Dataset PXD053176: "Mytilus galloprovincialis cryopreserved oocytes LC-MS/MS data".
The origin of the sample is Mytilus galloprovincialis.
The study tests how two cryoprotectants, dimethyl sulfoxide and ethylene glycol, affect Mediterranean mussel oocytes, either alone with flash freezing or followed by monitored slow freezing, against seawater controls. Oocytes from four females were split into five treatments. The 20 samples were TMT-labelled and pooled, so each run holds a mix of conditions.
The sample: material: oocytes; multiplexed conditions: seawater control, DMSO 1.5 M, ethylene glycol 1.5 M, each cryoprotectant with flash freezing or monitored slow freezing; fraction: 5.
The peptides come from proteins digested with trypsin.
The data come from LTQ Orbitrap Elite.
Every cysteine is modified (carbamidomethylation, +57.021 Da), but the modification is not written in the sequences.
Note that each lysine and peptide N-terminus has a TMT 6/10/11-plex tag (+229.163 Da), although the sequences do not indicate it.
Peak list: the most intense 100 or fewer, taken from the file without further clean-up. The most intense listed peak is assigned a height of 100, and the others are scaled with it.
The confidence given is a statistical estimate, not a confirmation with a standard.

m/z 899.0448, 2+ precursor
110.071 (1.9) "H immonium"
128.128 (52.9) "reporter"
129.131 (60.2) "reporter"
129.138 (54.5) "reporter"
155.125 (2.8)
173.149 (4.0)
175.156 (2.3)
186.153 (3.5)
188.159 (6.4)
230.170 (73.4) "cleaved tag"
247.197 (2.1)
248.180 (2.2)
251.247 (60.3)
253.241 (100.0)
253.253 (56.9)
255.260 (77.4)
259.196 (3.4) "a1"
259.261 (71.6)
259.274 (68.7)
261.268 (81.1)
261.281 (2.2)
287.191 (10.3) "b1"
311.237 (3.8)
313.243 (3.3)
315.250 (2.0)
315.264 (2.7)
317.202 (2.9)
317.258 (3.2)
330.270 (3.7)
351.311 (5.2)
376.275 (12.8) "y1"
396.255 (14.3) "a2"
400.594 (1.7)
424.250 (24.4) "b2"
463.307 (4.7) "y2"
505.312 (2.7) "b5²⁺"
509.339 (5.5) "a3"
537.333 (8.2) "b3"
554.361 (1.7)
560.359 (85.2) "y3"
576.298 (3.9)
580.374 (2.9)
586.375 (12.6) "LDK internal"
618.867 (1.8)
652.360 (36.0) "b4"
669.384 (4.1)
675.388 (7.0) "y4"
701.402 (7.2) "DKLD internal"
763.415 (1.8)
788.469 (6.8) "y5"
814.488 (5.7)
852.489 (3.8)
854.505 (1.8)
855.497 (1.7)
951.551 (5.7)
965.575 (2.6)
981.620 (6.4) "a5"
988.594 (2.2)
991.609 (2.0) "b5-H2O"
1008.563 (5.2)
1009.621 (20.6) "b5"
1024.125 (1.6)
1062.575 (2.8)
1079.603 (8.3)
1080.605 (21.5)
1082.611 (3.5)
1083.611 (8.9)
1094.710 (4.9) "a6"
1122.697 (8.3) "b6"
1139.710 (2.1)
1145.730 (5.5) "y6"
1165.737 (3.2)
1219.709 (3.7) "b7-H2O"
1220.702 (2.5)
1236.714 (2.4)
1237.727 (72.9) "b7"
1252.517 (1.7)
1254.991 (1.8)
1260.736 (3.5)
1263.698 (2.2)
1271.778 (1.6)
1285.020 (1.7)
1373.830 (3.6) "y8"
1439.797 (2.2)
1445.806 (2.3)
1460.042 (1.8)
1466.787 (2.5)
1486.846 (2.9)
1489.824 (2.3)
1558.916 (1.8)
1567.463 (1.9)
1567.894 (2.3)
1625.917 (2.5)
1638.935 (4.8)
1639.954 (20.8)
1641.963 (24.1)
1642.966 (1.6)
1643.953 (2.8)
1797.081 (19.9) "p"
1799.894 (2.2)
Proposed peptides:
  GHLDKLDPSK, probability 0.99
Modified residues: only the fixed ones
Chemical formula: C72[13C]12H140N17[15N]3O22
Error: -0.8 ppm
Explained intensity: 45%
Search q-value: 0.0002
Organism: Mytilus galloprovincialis
Precursor neutral mass: 1796.075 Da